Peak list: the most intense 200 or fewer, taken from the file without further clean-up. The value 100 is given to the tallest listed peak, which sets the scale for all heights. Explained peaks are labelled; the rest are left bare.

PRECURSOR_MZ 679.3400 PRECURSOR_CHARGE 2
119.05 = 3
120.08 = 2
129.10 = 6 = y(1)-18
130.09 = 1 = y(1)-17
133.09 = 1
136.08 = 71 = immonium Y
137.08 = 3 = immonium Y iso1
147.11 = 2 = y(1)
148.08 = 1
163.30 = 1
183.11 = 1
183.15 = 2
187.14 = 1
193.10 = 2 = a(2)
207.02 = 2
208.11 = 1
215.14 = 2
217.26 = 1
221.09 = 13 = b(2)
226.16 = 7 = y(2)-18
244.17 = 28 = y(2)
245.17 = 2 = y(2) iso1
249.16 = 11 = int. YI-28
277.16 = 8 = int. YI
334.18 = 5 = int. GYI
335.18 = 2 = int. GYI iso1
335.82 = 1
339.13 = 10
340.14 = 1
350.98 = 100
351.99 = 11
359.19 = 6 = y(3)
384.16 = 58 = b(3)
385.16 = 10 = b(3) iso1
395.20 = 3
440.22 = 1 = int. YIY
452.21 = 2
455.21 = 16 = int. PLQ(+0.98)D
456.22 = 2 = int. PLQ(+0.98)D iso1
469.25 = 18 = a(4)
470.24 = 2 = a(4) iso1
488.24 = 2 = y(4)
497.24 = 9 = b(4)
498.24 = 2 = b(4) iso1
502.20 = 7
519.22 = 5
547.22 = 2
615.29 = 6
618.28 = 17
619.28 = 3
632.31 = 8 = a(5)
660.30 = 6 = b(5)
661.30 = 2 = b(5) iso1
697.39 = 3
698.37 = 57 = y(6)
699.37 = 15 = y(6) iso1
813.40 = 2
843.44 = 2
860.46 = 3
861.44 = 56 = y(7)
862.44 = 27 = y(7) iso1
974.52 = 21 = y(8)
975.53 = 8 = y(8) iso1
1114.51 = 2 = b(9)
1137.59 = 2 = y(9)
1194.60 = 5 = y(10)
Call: YGYIYPLQ(+0.98)DPK (confident, 99%)
Modifications: deamidation on Q8
Error: +3.9 ppm
Protein match: Regulator of G-protein signaling 9 (RGS9, O75916)
Residues: 80-90
Protein's organism: Homo sapiens
Precursor neutral mass: 1356.665 Da

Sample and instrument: The sample derives from Homo sapiens. Protease: trypsin. Fragment ions were generated by HCD.